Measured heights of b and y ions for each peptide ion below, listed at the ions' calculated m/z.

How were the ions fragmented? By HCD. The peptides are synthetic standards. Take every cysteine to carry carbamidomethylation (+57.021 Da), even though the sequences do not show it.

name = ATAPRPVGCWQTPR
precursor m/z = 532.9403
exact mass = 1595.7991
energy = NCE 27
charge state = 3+
m/z	intensità	assegnazione
173.092	0.15	b2
175.119	0.03	y1
251.143	0.01	y4^2
272.172	0.03	y2
341.182	0.01	b4
344.182	0.01	y5^2
373.219	0.07	y3
424.198	0.02	y6^2
455.732	0.03	b9^2
501.278	0.18	y4
628.819	0.02	y10^2
677.346	1.00	y11^2
687.357	0.11	y5
693.404	0.02	b7
712.864	0.85	y12^2
750.426	0.04	b8
763.388	0.14	y13^2
910.456	0.08	b9
1096.536	0.01	b10

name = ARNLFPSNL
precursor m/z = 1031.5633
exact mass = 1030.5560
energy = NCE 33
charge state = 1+
m/z	intensità	assegnazione
228.146	0.12	b2
246.145	0.08	y2
342.188	0.20	b3
430.230	1.00	y4
455.272	0.19	b4
577.298	0.27	y5
602.341	0.46	b5
786.426	0.12	b7
804.425	0.22	y7
900.469	0.26	b8

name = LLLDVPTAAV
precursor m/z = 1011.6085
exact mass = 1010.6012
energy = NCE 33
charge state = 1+
m/z	intensità	assegnazione
118.086	0.02	y1
189.123	0.06	y2
227.175	0.42	b2
260.160	0.09	y3
340.259	0.07	b3
361.208	0.06	y4
455.286	0.40	b4
458.261	1.00	y5
554.355	0.06	b5
557.329	0.05	y6
823.492	0.02	b8

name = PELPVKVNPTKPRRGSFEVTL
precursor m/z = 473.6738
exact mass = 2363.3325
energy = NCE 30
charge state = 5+
m/z	intensità	assegnazione
132.102	0.92	y1
227.103	1.00	b2
233.150	0.23	y2
340.187	0.44	b3
382.239	0.08	b7^2
437.239	0.09	b4
439.261	0.03	b8^2
536.308	0.17	b5
538.311	0.03	b10^2
538.326	0.03	b14^3
664.403	0.15	b6
678.381	0.35	b18^3
711.404	0.19	b19^3
744.420	0.04	y13^2

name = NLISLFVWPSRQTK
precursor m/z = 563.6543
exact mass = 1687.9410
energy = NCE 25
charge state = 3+
m/z	intensità	assegnazione
147.113	0.04	y1
228.134	0.22	b2
341.218	0.10	b3
574.814	0.13	y9^2
631.356	0.03	y10^2
674.872	0.68	y11^2
716.405	0.09	y6
731.414	1.00	y12^2
902.484	0.09	y7

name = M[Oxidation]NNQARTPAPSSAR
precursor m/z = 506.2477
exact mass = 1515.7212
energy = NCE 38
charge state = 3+
m/z	intensità	assegnazione
175.119	0.20	y1
246.156	0.03	y2
259.140	0.26	y5^2
262.086	0.11	b2
333.188	0.07	y3
366.166	0.04	b6^2
376.129	0.04	b3
416.690	0.02	b7^2
420.220	0.25	y4
465.217	0.01	b8^2
471.759	0.08	y9^2
504.187	0.01	b4
507.278	0.28	y10^2
517.273	1.00	y5
571.307	0.34	y11^2
588.310	0.15	y6
628.329	0.43	y12^2
685.350	0.67	y13^2
685.363	0.67	y7
731.325	0.01	b6
786.410	0.10	y8
832.373	0.03	b7
1000.463	0.02	b9

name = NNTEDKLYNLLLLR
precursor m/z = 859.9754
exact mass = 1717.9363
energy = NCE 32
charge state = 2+
m/z	intensità	assegnazione
175.119	0.39	y1
229.093	0.54	b2
288.203	0.16	y2
330.141	0.16	b3
401.287	0.22	y3
459.183	0.05	b4
514.371	0.20	y4
573.374	0.11	y9^2
574.210	0.08	b5
627.455	0.13	y5
630.887	0.11	y10^2
695.409	0.04	y11^2
702.305	0.05	b6
741.498	0.35	y6
745.932	0.24	y12^2
802.954	0.17	y13^2
815.389	0.16	b7
904.561	1.00	y7
978.453	0.06	b8
1017.646	0.77	y8
1092.496	0.02	b9
1145.740	0.31	y9
1205.580	0.02	b10
1260.767	0.40	y10
1318.664	0.02	b11
1389.810	0.27	y11
1431.748	0.04	b12
1490.858	0.15	y12